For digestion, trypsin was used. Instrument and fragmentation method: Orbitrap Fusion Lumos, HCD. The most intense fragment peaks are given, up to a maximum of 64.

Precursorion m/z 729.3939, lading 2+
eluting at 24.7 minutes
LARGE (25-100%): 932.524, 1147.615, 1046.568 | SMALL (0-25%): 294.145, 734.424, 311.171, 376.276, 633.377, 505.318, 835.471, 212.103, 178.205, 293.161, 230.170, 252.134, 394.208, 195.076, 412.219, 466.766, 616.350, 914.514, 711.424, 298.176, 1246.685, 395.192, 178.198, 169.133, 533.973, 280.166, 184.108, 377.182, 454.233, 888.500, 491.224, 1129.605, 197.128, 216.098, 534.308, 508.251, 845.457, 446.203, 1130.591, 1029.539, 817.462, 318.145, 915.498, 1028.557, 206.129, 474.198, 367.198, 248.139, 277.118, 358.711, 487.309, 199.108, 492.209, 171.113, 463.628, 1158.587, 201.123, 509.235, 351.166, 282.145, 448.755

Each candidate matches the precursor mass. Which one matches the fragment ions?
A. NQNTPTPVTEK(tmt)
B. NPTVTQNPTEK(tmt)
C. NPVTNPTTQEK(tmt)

The answer is NPVTNPTTQEK(tmt), option C. Matched ions (b and y): 2 for A, 7 for B and 13 for C.

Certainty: 0.99
Matched peaks: 169.13 = internal PV-28, 171.11 = internal PT-28, 184.11 = a2, 195.08 = b2-17, 197.13 = internal PV, 199.11 = internal PT, 201.12 = internal VT, 212.10 = b2, 216.10 = internal TN, 230.17 = whole tag, 280.17 = internal PVT-18, 293.16 = b3-18, 294.15 = b3-17, 298.18 = internal PVT, 311.17 = b3, 376.28 = y1, 394.21 = b4-18, 395.19 = b4-17, 412.22 = b4, 466.77 = y6^2, 487.31 = y2-18, 505.32 = y2, 508.25 = b5-18, 509.24 = b5-17, 616.35 = y3-17, 633.38 = y3, 734.42 = y4, 817.46 = y5-18, 835.47 = y5, 914.51 = y6-18, 915.50 = y6-17, 932.52 = y6, 1028.56 = y7-18, 1029.54 = y7-17, 1046.57 = y7, 1129.61 = y8-18, 1130.59 = y8-17, 1147.62 = y8, 1246.69 = y9